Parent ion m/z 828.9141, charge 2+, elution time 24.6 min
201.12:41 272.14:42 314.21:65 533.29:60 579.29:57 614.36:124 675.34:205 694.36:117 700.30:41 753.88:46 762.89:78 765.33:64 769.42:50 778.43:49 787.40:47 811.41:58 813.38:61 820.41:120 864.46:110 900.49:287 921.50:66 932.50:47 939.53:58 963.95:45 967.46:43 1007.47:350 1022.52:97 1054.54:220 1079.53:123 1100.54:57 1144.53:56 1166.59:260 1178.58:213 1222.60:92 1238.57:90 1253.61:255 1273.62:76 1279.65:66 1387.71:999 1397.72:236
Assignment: QMTELDIGHVGEVTK
Confidence: fairly confident, 90%
Mods: none
Elemental formula: C70H117N19O25S
Error: -3.2 ppm
Bond coverage: 3 of 14
From protein: acetylglutamate kinase (A6XGV3)
Residues: 179-193
Observed mass: 1655.814 Da
Fragment assignments:
b9-H2O: 1007.47
p-NH3^2: 820.41
y12-NH3: 1279.65
b7-H2O: 813.38
y5: 533.29
y9: 939.53
y7: 769.42
b6-H2O: 700.30
Further peaks fit a co-eluting peptide: SILAIEAAASTSSVSESADHPTTSTPKPSSTQR/4 at m/z 829.42, with b2 201.12, b3 314.21, y6 675.34, y8 900.49, y13 1387.71

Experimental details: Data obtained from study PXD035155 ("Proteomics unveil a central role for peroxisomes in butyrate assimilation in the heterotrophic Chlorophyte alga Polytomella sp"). Sample organism: Polytomella sp. SAG 198.80. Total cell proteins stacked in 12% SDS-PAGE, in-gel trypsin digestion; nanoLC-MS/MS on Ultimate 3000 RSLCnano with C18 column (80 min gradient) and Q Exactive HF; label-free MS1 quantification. Sample conditions: strain: SAG 198.80; material: cells; medium: HBP medium with butyrate (1 gC/L); time: exponential growth phase. Protease used: trypsin. Instrument = Q Exactive HF.